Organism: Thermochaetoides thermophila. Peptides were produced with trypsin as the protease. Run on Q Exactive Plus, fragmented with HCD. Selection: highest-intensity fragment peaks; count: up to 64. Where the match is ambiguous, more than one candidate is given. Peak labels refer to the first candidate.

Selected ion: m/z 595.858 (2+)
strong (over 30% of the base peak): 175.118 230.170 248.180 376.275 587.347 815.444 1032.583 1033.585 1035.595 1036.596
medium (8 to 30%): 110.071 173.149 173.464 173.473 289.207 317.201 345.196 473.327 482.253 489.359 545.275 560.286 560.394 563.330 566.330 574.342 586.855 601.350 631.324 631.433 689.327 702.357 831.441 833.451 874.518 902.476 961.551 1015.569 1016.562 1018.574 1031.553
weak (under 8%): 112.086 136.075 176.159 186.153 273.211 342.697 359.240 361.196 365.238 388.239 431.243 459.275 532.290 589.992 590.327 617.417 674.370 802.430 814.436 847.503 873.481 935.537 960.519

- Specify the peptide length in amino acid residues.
  Residue count: 7.

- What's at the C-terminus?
  Lysine, i.e. K.

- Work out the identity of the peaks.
  y1 = 376.275, y2 = 489.359, y3 = 560.394, y4 = 631.433, y6 = 874.518, b1 = 317.201, b2 = 431.243, b3 = 560.286, b4 = 631.324, b5 = 702.357, b6 = 815.444, a1 = 289.207, a3 = 532.290, a5 = 674.370, parent-H2O^2 = 586.855, parent-NH3^2 = 587.347, whole tag = 230.170

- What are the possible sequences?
    (+229.16)-SNEAALK(+229.16) (confidence 99%)

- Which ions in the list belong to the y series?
  y1, y2, y3, y4 and y6.